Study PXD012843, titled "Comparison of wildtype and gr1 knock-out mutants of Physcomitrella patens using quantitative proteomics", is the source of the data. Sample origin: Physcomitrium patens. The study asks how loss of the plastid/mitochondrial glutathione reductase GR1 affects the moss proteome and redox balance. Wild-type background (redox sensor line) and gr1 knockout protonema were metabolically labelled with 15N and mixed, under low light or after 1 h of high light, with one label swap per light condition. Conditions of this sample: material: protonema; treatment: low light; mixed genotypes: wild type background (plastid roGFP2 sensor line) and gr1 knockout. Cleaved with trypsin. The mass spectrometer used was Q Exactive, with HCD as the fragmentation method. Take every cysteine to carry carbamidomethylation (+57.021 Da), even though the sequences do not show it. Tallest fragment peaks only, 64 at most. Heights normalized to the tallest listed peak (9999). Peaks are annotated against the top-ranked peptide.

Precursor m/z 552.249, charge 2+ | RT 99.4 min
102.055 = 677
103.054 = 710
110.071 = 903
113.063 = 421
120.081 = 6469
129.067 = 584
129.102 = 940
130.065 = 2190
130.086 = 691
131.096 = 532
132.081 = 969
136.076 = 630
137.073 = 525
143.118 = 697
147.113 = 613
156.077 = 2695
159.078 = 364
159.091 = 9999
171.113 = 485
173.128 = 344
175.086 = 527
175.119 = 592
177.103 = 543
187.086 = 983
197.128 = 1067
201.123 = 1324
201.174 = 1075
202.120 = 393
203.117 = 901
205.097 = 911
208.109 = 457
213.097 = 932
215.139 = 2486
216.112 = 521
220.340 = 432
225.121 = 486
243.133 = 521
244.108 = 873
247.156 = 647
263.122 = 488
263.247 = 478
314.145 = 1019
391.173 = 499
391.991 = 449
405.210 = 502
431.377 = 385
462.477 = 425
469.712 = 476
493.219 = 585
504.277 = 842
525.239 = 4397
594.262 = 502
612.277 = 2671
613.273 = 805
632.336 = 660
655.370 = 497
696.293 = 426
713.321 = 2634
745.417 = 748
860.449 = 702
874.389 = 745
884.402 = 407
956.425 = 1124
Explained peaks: 110.071 -> immonium H, 120.081 -> immonium F, 156.077 -> y1, 159.091 -> immonium W, 177.103 -> a2, 187.086 -> b2-H2O, 205.097 -> b2, 213.097 -> y2, 216.112 -> int(GW-CO), 244.108 -> int(GW), 263.122 -> y5(2+), 314.145 -> y3, 391.173 -> b3, 469.712 -> y9-H2O(2+), 525.239 -> y5, 594.262 -> y6-H2O, 612.277 -> y6, 696.293 -> y7-NH3, 713.321 -> y7, 956.425 -> y9
Putative peptide: FGWTSPNTGH
Estimated probability: 0.99
Formula: C50H66N14O15
Explained intensity: 56%
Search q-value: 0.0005
Precursor neutral mass: 1102.483 Da